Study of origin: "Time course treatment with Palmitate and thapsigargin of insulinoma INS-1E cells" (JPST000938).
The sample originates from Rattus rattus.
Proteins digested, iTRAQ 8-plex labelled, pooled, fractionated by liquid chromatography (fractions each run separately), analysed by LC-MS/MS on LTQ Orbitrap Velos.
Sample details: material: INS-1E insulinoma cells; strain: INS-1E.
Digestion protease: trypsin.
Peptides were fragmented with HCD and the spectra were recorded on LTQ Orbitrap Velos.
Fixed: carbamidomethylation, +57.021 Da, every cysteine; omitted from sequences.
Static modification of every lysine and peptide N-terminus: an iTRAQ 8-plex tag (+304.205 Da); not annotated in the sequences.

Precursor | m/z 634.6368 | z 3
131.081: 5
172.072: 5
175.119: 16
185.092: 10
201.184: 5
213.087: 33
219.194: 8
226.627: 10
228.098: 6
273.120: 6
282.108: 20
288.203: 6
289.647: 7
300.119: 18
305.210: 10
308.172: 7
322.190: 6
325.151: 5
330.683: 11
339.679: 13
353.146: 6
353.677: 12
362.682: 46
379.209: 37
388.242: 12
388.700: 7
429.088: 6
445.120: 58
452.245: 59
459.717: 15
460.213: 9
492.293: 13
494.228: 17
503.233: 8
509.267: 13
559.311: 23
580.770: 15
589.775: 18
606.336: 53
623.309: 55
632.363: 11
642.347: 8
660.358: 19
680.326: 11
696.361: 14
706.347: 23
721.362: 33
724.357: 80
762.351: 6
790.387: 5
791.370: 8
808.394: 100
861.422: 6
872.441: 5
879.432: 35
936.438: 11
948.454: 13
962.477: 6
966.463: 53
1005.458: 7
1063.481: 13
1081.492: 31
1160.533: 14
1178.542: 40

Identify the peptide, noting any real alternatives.
M[+15.9949]GNTPDSASDNLGFR - secure, 99%

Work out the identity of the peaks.
172.072 internal GN; 175.119 y1+; 185.092 internal PD-CO; 213.087 internal PD; 273.120 internal GNT; 282.108 internal PDS-H2O; 300.119 internal PDS; 305.210 whole tag; 322.190 y2+; 379.209 y3+; 452.245 b1+; 492.293 y4+; 509.267 b2+; 559.311 b3-CH4SO+; 580.770 y11-H2O++; 589.775 y11++; 606.336 y5+; 623.309 b3+; 660.358 b4-CH4SO+; 696.361 a4+; 706.347 b4-H2O+; 721.362 y6+; 724.357 b4+; 790.387 y7-H2O+; 791.370 y7-NH3+; 808.394 y7+; 861.422 y8-H2O+; 872.441 b6-CH4SO+; 879.432 y8+; 936.438 b6+; 948.454 y9-H2O+; 966.463 y9+; 1005.458 b7-H2O+; 1063.481 y10-H2O+; 1081.492 y10+; 1160.533 y11-H2O+; 1178.542 y11+

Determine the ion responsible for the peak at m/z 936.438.
The identity of the m/z 936.438 peak is b6+: the first 6 residues (MGNTPD), charge 1+.

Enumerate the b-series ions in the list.
b1, b2, b3, b4 and b6.